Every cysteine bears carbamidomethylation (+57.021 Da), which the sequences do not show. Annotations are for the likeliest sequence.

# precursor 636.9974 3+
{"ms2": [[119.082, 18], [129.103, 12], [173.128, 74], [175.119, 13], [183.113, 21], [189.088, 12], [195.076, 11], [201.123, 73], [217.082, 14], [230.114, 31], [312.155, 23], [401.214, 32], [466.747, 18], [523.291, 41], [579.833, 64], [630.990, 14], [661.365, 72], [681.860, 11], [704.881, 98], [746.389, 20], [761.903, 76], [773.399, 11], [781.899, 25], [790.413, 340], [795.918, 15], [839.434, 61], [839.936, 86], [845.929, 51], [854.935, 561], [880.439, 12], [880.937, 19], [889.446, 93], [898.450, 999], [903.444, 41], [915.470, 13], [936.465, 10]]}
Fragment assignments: 175.119 is y1, 466.747 is y8(2+), 523.291 is y9(2+), 579.833 is y10(2+), 661.365 is y11(2+), 704.881 is y12(2+), 761.903 is y13(2+), 790.413 is y14(2+), 854.935 is y15(2+), 898.450 is y16(2+), 201.123 is b2, 915.470 is y8-NH3, 781.899 is y14-NH3(2+), 845.929 is y15-H2O(2+), 889.446 is y16-H2O(2+), 183.113 is b2-H2O, 312.155 is b3-H2O, 173.128 is a2, 630.990 is precursor-H2O(3+), 189.088 is int. SE-CO, 217.082 is int. SE
Top candidate: ISEGNSYLLSENLSRAR - 99%
Chemical formula: C80H133N25O29; Explained intensity: 87%; Stretches of unproven order: S10-A16

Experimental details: Sample conditions: run type: standard. Which fragmentation method? HCD. The peptides are synthetic standards.